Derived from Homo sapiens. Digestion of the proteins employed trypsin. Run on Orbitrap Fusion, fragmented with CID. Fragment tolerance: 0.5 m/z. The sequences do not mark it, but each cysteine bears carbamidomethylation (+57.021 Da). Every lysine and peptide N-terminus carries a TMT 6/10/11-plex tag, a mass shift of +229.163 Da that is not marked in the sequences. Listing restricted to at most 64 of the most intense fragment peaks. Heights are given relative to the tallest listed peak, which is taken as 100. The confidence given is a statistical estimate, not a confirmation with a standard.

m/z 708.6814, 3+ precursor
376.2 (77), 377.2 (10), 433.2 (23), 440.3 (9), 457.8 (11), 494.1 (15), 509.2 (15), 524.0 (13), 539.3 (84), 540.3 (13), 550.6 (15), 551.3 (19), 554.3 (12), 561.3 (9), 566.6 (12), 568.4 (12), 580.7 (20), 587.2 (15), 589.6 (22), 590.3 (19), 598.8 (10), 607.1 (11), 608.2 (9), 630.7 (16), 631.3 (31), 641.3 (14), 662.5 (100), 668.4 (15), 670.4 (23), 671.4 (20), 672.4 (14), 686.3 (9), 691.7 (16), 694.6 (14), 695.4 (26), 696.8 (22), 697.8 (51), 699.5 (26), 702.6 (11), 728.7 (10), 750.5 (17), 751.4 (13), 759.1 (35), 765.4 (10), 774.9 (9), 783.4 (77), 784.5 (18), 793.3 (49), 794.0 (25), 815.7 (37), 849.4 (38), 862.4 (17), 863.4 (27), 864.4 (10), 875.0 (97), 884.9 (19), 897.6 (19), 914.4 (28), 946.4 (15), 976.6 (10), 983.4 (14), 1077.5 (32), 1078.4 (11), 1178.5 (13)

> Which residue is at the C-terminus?
K (lysine).

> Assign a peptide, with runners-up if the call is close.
{"NNEPVMYTYDEYK": 0.99}

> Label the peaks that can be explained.
376.2 = y1, 377.2 = y1 iso1, 457.8 = b6++, 539.3 = y2, 540.3 = y2 iso1, 587.2 = b3, 662.5 = b9-H2O++ or y8-H2O++, 668.4 = y3, 765.4 = b5-H2O or y4-H2O, 783.4 = y4 or b5, 793.3 = b11++, 875.0 = b12++, 914.4 = b6, 946.4 = y5, 1077.5 = b7, 1078.4 = b7 iso1, 1178.5 = b8